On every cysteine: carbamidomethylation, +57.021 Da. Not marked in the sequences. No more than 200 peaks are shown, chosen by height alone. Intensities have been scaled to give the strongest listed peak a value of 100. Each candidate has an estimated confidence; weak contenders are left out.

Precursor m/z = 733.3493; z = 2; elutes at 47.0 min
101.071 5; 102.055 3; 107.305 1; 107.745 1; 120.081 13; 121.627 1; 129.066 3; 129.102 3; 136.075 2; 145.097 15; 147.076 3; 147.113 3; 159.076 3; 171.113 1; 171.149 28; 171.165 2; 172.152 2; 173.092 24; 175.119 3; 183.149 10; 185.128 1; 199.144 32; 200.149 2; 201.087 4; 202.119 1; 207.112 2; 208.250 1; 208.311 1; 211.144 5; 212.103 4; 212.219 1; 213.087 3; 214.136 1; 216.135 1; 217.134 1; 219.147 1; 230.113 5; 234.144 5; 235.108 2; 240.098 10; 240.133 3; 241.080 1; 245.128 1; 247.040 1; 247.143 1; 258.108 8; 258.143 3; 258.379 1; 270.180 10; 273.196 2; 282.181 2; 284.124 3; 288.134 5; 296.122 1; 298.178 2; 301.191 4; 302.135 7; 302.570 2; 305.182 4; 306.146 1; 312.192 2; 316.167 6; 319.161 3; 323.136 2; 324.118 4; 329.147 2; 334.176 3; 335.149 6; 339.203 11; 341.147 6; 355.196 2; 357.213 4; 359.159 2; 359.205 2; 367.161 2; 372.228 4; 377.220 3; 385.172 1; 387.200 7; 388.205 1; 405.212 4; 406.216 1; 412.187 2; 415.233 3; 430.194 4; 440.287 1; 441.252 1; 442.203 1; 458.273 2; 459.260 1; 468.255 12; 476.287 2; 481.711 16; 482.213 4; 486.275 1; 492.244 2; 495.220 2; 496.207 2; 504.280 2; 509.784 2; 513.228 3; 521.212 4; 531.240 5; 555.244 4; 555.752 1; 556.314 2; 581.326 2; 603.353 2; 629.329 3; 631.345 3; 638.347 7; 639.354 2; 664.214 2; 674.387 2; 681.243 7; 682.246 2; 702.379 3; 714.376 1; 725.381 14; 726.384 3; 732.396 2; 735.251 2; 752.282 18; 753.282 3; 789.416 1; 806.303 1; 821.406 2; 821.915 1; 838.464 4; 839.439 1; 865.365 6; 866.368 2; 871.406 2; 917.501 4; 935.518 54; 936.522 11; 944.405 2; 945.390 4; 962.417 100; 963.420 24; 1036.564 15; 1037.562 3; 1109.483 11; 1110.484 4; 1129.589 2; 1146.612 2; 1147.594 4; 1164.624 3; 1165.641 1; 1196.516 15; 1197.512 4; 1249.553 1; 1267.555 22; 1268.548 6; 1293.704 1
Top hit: VVASFPIACGECR (secure, 99%)
PTMs: only the fixed ones | Monoisotopic mass: 1464.6854 Da | Precursor mass error: -0.9 ppm | Share of listed intensity explained: 52% | From protein: Alcohol dehydrogenase-like N-terminal domain-containing protein (ASPBRDRAFT_45633, A0A1L9UCB3) | Location: 122-134 | Organism: Aspergillus brasiliensis | Precursor neutral mass: 1464.684 Da
Assignments:
y1: 175.12
y2: 335.15
y4: 521.21
y5: 681.24
y6: 752.28
y7: 865.37
y8: 962.42
y8 2+: 481.71
y9: 1109.48
y9 2+: 555.24
y10: 1196.52
y11: 1267.56
b2: 199.14
b3: 270.18
b4: 357.21
b5: 504.28
y5-NH3: 664.21
y6-NH3: 735.25
y8-H2O: 944.41
y8-NH3: 945.39
y11-H2O: 1249.55
b4-H2O: 339.20
b5-H2O: 486.28
a2: 171.15
a5: 476.29
int. AS: 159.08
int. VA: 171.11
int. PI-CO: 183.15
int. IA: 185.13
int. SF-CO: 207.11
int. PI: 211.14
int. FP-CO: 217.13
int. SF: 235.11
int. VAS-H2O: 240.13
int. FP: 245.13
int. VAS: 258.14
int. PIA: 282.18
int. ASF-H2O: 288.13
int. ASF: 306.15
int. VASF: 405.21
immonium E: 102.06
immonium F: 120.08
a2 iso1: 172.15
b2 iso1: 200.15
int. VASF iso1: 406.22
y8 2+ iso1: 482.21
y5 iso1: 682.25
y6 iso1: 753.28
y7 iso1: 866.37
y8 iso1: 963.42
y9 iso1: 1110.48
y10 iso1: 1197.51
y11 iso1: 1268.55
Another precursor seems to contribute: TAEQTPLSGLYASK [z=2] - y1 147.11, b2 173.09, y2 234.14, b3 302.14, y3 305.18, b4 430.19, b5 531.24, y5 581.33, y6 638.35, y7 725.38, y8 838.46, y9 935.52, y10 1036.56, y11 1164.62

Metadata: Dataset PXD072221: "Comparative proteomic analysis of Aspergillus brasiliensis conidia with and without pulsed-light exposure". Derived from Aspergillus brasiliensis CBS 101740. The peptides come from proteins digested with trypsin. Instrument | Q Exactive HF.